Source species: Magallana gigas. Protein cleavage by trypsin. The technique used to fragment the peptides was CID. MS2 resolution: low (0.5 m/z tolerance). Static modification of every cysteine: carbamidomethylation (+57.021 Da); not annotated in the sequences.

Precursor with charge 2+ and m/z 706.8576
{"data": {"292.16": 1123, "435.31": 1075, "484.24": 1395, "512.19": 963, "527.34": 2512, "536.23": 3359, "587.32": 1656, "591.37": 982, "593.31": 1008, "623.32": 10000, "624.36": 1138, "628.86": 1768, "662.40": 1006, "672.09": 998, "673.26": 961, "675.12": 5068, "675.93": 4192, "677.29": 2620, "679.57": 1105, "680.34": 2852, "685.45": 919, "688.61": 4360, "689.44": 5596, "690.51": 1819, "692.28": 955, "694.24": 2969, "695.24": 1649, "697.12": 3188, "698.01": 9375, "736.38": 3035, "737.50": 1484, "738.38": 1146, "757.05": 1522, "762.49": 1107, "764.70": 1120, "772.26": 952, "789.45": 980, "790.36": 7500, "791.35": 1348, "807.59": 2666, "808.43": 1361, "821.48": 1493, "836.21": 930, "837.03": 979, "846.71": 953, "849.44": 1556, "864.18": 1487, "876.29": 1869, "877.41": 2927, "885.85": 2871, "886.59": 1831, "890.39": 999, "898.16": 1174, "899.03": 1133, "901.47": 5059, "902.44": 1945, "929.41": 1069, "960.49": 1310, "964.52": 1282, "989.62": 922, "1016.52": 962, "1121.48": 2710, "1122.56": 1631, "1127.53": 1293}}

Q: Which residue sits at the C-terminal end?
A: Residue: arginine (R).

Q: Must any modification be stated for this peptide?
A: Yes, as follows: oxidation on M11.

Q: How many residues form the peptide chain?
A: A total of 12 residues.

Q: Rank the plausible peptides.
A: GVEYDLLSTLM(+15.99)R
Match confidence: very strong

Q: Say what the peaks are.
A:
435.31,y3
536.23,y4
623.32,y5
624.36,y5 13C
628.86,y10 2+
677.29,b6
698.01,parent-H2O 2+
736.38,y6
737.50,y6 13C
790.36,b7
791.35,b7 13C
849.44,y7
877.41,b8
960.49,b9-H2O
964.52,y8
1127.53,y9

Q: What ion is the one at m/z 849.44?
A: m/z 849.44 is y7: the last 7 residues (LLSTLMR), charge 1+.

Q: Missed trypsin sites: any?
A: Zero.